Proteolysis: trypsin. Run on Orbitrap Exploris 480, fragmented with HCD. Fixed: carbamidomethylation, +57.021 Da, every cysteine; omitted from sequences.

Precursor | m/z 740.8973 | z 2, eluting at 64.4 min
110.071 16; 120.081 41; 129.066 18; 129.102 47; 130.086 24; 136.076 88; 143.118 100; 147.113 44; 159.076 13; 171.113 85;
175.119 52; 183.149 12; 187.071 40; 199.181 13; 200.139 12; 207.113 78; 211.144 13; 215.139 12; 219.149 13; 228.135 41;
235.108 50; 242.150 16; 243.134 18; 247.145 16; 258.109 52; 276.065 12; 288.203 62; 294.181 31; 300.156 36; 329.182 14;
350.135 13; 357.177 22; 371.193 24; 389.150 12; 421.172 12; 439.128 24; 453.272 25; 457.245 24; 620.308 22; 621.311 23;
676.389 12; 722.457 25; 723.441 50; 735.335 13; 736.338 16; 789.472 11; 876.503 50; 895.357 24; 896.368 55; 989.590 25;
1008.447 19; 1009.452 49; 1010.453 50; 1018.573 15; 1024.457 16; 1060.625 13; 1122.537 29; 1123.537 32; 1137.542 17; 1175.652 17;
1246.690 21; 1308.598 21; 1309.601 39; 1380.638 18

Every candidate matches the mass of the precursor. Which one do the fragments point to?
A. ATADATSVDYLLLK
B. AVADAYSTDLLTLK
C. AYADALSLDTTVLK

C, that is, AYADALSLDTTVLK.

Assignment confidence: 99%
What each peak is: 129.102 y1-H2O, 130.086 y1-NH3, 136.076 imm Y, 147.113 y1, 207.113 a2, 235.108 b2, 258.109 ADA internal, 300.156 DAL internal, 350.135 YAD internal, 371.193 ADAL internal, 421.172 b4, 676.389 y6, 789.472 y7, 876.503 y8, 989.590 y9, 1060.625 y10, 1122.537 b11, 1123.537 b11 M+1, 1175.652 y11, 1246.690 y12
Probably co-isolated: VAGELLCDYYFK (2+), giving 171.113 b2, 228.135 b3, 294.181 y2, 357.177 b4, 457.245 y3, 620.308 y4, 735.335 y5, 1008.447 y7